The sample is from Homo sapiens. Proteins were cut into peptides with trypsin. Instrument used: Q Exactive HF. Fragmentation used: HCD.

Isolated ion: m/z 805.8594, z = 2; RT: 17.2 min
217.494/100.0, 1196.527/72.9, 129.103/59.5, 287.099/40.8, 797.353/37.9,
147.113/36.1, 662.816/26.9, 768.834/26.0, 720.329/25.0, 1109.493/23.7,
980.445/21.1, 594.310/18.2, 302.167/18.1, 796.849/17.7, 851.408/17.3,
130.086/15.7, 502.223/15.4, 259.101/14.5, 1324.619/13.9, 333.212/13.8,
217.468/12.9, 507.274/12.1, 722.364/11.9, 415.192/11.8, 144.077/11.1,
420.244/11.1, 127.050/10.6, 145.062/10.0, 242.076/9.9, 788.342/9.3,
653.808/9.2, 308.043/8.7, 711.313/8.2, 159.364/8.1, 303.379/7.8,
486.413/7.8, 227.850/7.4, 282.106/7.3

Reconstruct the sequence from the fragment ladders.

The neutral mass calculated from the precursor m/z 805.8594 and charge 2+ is 1609.704 Da.

y ladder, read from the C-terminal end, beginning with water plus a proton (19.018):
y1 147.113: +128.095 = K
y 333.212: +186.099 = perhaps W, or S + V (order unknown)
y 420.244: +87.032 = S
y 507.274: +87.030 = S
y 594.310: +87.036 = S
y 722.364: +128.054 = Q
y 851.408: +129.044 = E
y 980.445: +129.037 = E
y 1109.493: +129.048 = E
y 1196.527: +87.034 = S
y 1324.619: +128.092 = K
Last y ion to whole peptide (MH+): 286.09 = an unassigned stretch

b ladder as read from the N-terminus, with a proton (1.007) as the base:
b 287.099: +286.092 = an unassigned stretch
b 415.192: +128.093 = K
b 502.223: +87.031 = S

Sequence with mass gaps: [286.092]KSEEEQSSS[186.099]K.

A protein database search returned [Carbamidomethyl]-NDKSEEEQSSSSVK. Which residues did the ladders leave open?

[Carbamidomethyl]-ND accounts for the 286.092 gap (calc. 286.091).
SV accounts for the 186.099 gap (calc. 186.100).
Calculated mass 1609.707 Da; observed 1609.704 Da.

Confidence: 0.85
Peak identities: y1-H2O (129.103), y1-NH3 (130.086), a1 (144.077), y1 (147.113), a2 (259.101), b2 (287.099), y3 (333.212), b3 (415.192), y4 (420.244), b4 (502.223), y5 (507.274), y6 (594.310), y12-H2O++ (653.808), y12++ (662.816), y13-H2O++ (711.313), y13++ (720.329), y7 (722.364), precursor-H2O++ (796.849), precursor-NH3++ (797.353), y8 (851.408), y9 (980.445), y10 (1109.493), y11 (1196.527), y12 (1324.619)